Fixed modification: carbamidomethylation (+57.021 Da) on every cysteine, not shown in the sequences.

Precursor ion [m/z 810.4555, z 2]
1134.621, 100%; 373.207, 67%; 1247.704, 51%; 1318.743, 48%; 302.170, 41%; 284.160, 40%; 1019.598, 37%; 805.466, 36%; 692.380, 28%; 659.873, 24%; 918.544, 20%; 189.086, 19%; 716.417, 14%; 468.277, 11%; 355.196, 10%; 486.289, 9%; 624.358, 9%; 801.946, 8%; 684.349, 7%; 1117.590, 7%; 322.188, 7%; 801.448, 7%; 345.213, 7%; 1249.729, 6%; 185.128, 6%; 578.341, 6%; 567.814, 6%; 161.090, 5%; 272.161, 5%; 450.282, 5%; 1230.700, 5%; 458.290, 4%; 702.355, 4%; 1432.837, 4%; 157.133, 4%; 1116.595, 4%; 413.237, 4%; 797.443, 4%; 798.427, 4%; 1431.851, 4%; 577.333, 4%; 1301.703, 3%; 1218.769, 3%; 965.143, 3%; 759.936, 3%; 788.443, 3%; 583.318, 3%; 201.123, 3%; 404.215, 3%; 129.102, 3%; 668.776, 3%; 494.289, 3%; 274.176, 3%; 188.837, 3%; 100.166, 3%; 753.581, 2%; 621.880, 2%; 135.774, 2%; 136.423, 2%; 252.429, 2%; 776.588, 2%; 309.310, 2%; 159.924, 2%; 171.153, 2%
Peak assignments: 322.19: y2, 450.28: y3, 578.34: y4, 692.38: y5, 805.47: y6, 918.54: y7, 1019.60: y8, 1134.62: y9, 567.81: y9 2+, 1247.70: y10, 624.36: y10 2+, 1318.74: y11, 659.87: y11 2+, 716.42: y12 2+, 759.94: y13 2+, 189.09: b2, 302.17: b3, 373.21: b4, 486.29: b5, 702.36: b7, 788.44: y6-NH3, 1117.59: y9-NH3, 1301.70: y11-NH3, 284.16: b3-H2O, 355.20: b4-H2O, 468.28: b5-H2O, 684.35: b7-H2O, 797.44: b8-H2O, 161.09: a2, 274.18: a3, 345.21: a4, 801.45: prec-H2O 2+, 801.95: prec-NH3 2+, 157.13: internal IA-CO, 185.13: internal IA, 201.12: internal SI, 272.16: internal SIA, 413.24: internal IAID
Candidate: TSIAIDTIINQKRF
Confidence: 99%
Modifications: none | Elemental formula: C72H122N20O22 | Monoisotopic mass: 1618.9043 Da | Backbone bonds with an ion: 12 of 13 | Protein: ATP synthase F(1) complex subunit alpha, mitochondrial (ATP5F1A, P25705) | Protein positions: 219-232 | Neutral mass: 1618.896 Da

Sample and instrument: This one is from Homo sapiens. These are HCD spectra.